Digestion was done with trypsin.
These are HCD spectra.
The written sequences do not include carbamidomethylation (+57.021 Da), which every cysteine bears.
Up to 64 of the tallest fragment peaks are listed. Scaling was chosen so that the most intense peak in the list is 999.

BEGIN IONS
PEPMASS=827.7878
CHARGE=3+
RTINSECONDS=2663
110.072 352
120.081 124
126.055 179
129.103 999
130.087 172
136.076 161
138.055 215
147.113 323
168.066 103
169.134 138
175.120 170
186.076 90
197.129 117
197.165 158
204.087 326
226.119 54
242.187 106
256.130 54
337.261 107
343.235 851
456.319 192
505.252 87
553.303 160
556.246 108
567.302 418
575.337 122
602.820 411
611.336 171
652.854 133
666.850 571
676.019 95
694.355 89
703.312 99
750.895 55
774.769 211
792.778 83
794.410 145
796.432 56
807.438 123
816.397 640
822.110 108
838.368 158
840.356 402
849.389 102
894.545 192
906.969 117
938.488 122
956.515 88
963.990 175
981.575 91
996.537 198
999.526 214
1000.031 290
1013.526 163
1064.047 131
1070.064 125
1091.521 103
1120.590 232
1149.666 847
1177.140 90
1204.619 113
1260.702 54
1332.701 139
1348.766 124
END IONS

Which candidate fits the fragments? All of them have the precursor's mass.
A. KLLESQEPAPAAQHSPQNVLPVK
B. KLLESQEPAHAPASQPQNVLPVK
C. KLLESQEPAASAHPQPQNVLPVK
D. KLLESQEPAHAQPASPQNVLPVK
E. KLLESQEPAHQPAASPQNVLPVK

D
Matches (b and y ions) = 17 for A, 19 for B, 15 for C, 24 for D and 19 for E.

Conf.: 0.99
Matched peaks: 147.113 y1 +K, 343.235 y3 +PV, 456.319 y4 +L, 894.545 y8, 981.575 y9 +S, 1149.666 y11 +PA, 575.337 y11^2, 1348.766 y13 +AQ, 999.526 y19^2, 1064.047 y20^2 +E, 1120.590 y21^2 +L, 1177.140 y22^2 +L, 242.187 b2 +KL, 996.537 b9, 567.302 b10^2 +H, 602.820 b11^2 +A, 1332.701 b12 +Q, 666.850 b12^2, 750.895 b14^2 +PA, 794.410 b15^2 +S, 906.969 b17^2 +PQ, 963.990 b18^2 +N, 1013.526 b19^2 +V, 1070.064 b20^2 +L, 129.103 y1-18, 130.087 y1-17, 1260.702 y12-17, 337.261 b3-18, 169.134 b3-18^2, 822.110 prec-17^3, 197.129 int PV, 226.119 int QP, 256.130 int PAS, 505.252 int PAHAQ, 110.072 H immonium, 1000.031 y19^2 M+1